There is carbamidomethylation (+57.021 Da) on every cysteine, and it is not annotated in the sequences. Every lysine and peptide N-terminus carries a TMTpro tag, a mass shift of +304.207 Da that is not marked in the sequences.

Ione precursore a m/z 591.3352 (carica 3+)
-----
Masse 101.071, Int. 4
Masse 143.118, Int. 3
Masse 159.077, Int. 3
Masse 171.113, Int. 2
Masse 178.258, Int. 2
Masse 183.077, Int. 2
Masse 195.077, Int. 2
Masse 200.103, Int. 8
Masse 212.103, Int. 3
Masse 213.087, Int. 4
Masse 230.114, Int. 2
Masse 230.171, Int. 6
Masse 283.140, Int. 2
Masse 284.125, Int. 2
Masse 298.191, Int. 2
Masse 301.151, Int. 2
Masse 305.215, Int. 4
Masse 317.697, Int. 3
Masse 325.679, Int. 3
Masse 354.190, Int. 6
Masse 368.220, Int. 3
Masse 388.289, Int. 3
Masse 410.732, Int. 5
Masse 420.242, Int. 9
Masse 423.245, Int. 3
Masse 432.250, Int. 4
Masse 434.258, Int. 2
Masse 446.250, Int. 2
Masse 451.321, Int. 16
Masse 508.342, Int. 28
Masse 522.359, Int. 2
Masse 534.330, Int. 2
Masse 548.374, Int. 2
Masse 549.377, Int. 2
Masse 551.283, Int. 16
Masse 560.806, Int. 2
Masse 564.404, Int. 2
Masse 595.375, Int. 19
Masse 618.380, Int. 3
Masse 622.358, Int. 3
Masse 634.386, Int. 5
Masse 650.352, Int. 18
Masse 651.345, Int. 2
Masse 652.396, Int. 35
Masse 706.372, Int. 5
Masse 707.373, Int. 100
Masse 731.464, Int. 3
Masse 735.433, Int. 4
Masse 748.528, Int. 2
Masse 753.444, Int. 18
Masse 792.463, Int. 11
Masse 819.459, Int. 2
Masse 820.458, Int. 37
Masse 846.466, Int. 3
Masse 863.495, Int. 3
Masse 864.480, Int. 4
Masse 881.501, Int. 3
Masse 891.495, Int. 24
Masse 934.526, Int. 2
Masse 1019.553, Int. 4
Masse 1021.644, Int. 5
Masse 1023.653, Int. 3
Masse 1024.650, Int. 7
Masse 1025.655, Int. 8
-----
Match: DMVGIAQTGSGK
Probability correct: 0.99
Modifications: only the fixed ones; Chemical formula: C63[13C]14H132N16[15N]4O24S; Monoisotopic mass: 1770.9795 Da; From protein: Probable ATP-dependent RNA helicase DDX17 (Ddx17, Q501J6); Protein positions: 131-142; Protein's organism: Mus musculus; Neutral mass: 1770.984 Da; Order not fixed by the main ion series: none
Annotation:
-----
Masse 101.071, Int. 4 immonium Q
Masse 143.118, Int. 3 internal-GI-CO
Masse 159.077, Int. 3 internal-TG
Masse 171.113, Int. 2 internal-GI
Masse 178.258, Int. 2 none
Masse 183.077, Int. 2 none
Masse 195.077, Int. 2 none
Masse 200.103, Int. 8 internal-AQ
Masse 212.103, Int. 3 internal-QT-H2O
Masse 213.087, Int. 4 none
Masse 230.114, Int. 2 internal-QT
Masse 230.171, Int. 6 none
Masse 283.140, Int. 2 internal-AQT-H2O
Masse 284.125, Int. 2 none
Masse 298.191, Int. 2 y3^2
Masse 301.151, Int. 2 internal-AQT
Masse 305.215, Int. 4 intact tag
Masse 317.697, Int. 3 y4-H2O^2
Masse 325.679, Int. 3 none
Masse 354.190, Int. 6 none
Masse 368.220, Int. 3 y5-H2O^2
Masse 388.289, Int. 3 none
Masse 410.732, Int. 5 none
Masse 420.242, Int. 9 b1
Masse 423.245, Int. 3 none
Masse 432.250, Int. 4 y6-H2O^2
Masse 434.258, Int. 2 none
Masse 446.250, Int. 2 none
Masse 451.321, Int. 16 y1
Masse 508.342, Int. 28 y2
Masse 522.359, Int. 2 none
Masse 534.330, Int. 2 none
Masse 548.374, Int. 2 none
Masse 549.377, Int. 2 none
Masse 551.283, Int. 16 b2
Masse 560.806, Int. 2 none
Masse 564.404, Int. 2 none
Masse 595.375, Int. 19 y3
Masse 618.380, Int. 3 none
Masse 622.358, Int. 3 a3
Masse 634.386, Int. 5 y4-H2O
Masse 650.352, Int. 18 b3
Masse 651.345, Int. 2 none
Masse 652.396, Int. 35 y4
Masse 706.372, Int. 5 none
Masse 707.373, Int. 100 b4
Masse 731.464, Int. 3 none
Masse 735.433, Int. 4 y5-H2O
Masse 748.528, Int. 2 none
Masse 753.444, Int. 18 y5
Masse 792.463, Int. 11 a5
Masse 819.459, Int. 2 none
Masse 820.458, Int. 37 b5
Masse 846.466, Int. 3 none
Masse 863.495, Int. 3 y6-H2O
Masse 864.480, Int. 4 y6-NH3
Masse 881.501, Int. 3 y6
Masse 891.495, Int. 24 b6
Masse 934.526, Int. 2 y7-H2O
Masse 1019.553, Int. 4 b7
Masse 1021.644, Int. 5 none
Masse 1023.653, Int. 3 none
Masse 1024.650, Int. 7 none
Masse 1025.655, Int. 8 none
-----

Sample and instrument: Organism of origin: Mus musculus. Experimental condition: material: heart. Peptides were produced with trypsin as the protease. Fragment spectra were generated by HCD and measured on Orbitrap Fusion Lumos.